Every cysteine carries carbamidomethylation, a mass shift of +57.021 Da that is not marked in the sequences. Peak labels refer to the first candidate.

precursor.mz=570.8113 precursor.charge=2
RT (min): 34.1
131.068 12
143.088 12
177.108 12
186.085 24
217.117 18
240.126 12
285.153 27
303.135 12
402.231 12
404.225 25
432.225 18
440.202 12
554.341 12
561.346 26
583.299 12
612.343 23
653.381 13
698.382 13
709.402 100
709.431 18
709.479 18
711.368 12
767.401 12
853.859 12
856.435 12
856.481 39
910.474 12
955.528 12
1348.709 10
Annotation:
612.34: y5
709.40: y6
856.48: y7
955.53: y8
186.09: b2
285.15: b3
432.23: b4
404.23: a4
Ranking:
1) ANVFPPIVHF - 90%
Modified residues: none
Theoretical neutral mass: 1139.6128 Da
Precursor error: -4.1 ppm
Cleavages seen: 4 of 9
From protein: SCP domain-containing protein (T265_06948, A0A075ACW4)
Species: Opisthorchis viverrini
Measured neutral mass: 1139.608 Da

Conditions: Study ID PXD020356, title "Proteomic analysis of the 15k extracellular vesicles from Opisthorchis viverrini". The sample derives from Opisthorchis viverrini. The sample: material: extracellular vesicles pelleting at 15,000 g (microvesicles); extract: EV cargo (luminal) proteins. Protein cleavage by trypsin. Acquisition instrument: TripleTOF 6600.